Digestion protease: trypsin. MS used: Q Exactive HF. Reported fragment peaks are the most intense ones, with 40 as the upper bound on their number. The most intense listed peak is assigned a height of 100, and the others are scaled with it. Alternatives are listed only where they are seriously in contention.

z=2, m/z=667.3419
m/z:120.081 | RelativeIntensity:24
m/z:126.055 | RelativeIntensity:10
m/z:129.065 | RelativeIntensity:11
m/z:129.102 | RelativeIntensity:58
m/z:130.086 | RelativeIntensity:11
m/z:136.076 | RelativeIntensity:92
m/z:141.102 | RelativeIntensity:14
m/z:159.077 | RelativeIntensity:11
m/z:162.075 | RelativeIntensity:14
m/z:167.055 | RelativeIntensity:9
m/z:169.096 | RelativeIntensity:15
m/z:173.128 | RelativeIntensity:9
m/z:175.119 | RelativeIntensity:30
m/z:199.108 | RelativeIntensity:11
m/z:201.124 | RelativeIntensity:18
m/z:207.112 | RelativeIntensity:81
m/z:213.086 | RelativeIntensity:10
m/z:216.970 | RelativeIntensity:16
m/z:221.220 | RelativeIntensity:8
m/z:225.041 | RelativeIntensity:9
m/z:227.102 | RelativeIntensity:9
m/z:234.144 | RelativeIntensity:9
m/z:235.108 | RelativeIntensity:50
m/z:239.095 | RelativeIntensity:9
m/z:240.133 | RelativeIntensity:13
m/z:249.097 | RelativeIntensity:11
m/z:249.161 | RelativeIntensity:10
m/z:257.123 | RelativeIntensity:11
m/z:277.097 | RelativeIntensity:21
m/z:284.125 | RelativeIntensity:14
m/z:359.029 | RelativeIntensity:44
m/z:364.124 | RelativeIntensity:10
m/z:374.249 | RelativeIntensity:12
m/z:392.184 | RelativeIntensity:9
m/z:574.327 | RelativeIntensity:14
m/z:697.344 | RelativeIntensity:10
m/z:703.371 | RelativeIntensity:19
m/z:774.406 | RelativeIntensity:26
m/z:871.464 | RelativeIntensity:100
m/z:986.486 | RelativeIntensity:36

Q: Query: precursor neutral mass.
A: From (m/z − 1.00728) × 2 we get 1332.669 Da.

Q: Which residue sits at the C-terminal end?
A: R (arginine).

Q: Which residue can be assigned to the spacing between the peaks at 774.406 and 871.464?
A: The gap amounts to 97.058; the matching residue is proline (P) at residue mass 97.053.

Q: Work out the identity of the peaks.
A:
175.12	y1
374.25	y3
574.33	y5
703.37	y6
774.41	y7
871.46	y8
986.49	y9
235.11	b2
207.11	a2
141.10	int. PA-CO
169.10	int. PA
213.09	int. DP
284.13	int. DPA
136.08	immonium Y

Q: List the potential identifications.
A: AYIDPAEAEKAR [almost certain, 99%]